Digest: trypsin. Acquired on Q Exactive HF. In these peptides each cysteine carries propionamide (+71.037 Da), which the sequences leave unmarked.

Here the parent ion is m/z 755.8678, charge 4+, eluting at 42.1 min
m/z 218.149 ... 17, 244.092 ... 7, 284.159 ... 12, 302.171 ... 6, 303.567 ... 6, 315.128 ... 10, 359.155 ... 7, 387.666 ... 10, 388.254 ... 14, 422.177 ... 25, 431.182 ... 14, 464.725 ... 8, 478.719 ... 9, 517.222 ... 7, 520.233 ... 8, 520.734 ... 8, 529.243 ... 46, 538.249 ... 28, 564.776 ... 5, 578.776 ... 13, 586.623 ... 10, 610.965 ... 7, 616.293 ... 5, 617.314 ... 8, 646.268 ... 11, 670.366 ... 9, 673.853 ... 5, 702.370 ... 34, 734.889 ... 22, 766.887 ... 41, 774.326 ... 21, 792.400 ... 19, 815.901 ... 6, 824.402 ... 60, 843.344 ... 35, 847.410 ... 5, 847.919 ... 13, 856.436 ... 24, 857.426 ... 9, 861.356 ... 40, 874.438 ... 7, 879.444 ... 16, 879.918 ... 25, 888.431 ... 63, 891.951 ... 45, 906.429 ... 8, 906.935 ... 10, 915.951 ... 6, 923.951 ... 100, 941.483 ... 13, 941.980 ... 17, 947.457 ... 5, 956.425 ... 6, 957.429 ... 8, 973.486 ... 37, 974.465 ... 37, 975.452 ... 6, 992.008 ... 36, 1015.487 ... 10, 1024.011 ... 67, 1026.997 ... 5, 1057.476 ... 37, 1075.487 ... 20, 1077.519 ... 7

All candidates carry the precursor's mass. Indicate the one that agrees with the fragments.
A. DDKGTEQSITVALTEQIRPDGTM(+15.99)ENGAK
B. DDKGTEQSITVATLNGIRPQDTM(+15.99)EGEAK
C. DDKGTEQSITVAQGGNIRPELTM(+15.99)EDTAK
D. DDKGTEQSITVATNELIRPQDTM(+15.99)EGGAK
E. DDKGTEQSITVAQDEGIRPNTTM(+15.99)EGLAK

Candidate E. Matched b and y ions stand at 16 for A, 17 for B, 17 for C, 16 for D and 22 for E.

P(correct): 99%
Labelled peaks: y(2) 218.149, int. QD 244.092, int. SIT-H2O 284.159, int. SIT 302.171, b(6)-NH3++ 315.128, b(3) 359.155, b(7)++ 387.666, y(4) 388.254, b(8)-H2O++ 422.177, b(8)++ 431.182, b(9)-H2O++ 478.719, b(5) 517.222, b(10)-H2O++ 529.243, b(10)++ 538.249, b(11)-H2O++ 578.776, y(11)++ 617.314, b(6) 646.268, y(13)-CH4SO++ 670.366, y(12)++ 673.853, y(13)++ 702.370, y(14)-CH4SO++ 734.889, y(14)++ 766.887, b(7) 774.326, y(22)+++ 792.400, y(15)++ 824.402, b(8)-H2O 843.344, y(16)-CH4SO++ 856.436, b(8) 861.356, y(16)-NH3++ 879.918, y(16)++ 888.431, y(17)-CH4SO++ 891.951, y(17)++ 923.951, y(18)-CH4SO++ 941.483, y(18)-CH4SO++ iso1 941.980, b(9)-H2O 956.425, b(9)-H2O iso1 957.429, y(18)++ 973.486, y(19)-CH4SO++ 992.008, y(19)-NH3++ 1015.487, y(19)++ 1024.011, b(10)-H2O 1057.476, b(10) 1075.487, y(10) 1077.519